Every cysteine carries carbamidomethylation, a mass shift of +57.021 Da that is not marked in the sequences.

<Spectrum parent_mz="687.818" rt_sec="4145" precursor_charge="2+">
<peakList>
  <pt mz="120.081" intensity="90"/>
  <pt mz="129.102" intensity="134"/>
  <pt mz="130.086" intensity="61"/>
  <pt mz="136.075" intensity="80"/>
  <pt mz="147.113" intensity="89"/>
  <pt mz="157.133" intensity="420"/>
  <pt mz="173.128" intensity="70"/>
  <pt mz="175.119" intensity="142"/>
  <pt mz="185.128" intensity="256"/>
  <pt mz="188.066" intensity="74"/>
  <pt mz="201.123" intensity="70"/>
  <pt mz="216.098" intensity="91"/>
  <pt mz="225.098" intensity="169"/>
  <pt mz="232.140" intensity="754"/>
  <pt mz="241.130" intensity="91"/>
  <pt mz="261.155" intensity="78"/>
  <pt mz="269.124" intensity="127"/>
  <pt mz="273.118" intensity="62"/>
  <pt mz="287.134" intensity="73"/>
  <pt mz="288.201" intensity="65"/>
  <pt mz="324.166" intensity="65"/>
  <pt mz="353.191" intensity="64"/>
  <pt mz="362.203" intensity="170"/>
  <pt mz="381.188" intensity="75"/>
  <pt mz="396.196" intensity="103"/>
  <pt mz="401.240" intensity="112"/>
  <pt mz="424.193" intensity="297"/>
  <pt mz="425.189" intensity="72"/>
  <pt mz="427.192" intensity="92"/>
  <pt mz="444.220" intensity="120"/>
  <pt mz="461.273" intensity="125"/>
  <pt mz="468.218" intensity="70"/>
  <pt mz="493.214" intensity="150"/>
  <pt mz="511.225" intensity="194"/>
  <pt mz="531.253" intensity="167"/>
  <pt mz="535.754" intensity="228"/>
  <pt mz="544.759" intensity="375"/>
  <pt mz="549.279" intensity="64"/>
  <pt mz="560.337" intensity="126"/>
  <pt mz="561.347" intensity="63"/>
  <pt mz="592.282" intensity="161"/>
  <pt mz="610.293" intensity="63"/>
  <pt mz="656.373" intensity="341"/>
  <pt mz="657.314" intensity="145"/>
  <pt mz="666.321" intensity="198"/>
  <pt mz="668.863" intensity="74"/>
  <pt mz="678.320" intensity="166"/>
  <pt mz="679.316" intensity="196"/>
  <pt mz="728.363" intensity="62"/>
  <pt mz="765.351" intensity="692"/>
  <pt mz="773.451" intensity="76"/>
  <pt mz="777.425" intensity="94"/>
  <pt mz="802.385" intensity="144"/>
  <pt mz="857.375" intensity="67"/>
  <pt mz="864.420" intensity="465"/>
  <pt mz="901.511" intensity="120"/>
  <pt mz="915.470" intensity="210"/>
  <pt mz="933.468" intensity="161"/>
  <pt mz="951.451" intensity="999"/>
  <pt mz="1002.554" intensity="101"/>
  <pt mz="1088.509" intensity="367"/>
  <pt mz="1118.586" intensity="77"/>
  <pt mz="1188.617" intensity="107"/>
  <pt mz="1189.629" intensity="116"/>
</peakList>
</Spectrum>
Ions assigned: 175.119 y_1, 232.140 y_2, 444.220 y_4, 531.253 y_5, 678.320 y_6, 765.351 y_7, 864.420 y_8, 951.451 y_9, 1088.509 y_10, 544.759 y_10++, 188.066 b_2, 287.134 b_3, 424.193 b_4, 511.225 b_5, 610.293 b_6, 427.192 y_4-NH3, 535.754 y_10-H2O++, 269.124 b_3-H2O, 493.214 b_5-H2O, 592.282 b_6-H2O, 396.196 a_4, 225.098 internal HS, 324.166 internal SVH, 120.081 immonium F
Best match: (+43.01)-GSVHSVSFSPDGR
Confidence: almost certain, 99%
Not ruled out: none in contention
Mods: carbamylation on the N-terminus | Explained intensity: 56% | Order taken from the database: G1-S2, P10-D11

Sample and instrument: Derived from Homo sapiens. Conditions of this sample: run type: fraction series; strain: HEK293; material: cells; dose: 250 µg peptide; fraction: 04. The protease used was trypsin. Method used for fragmentation: HCD.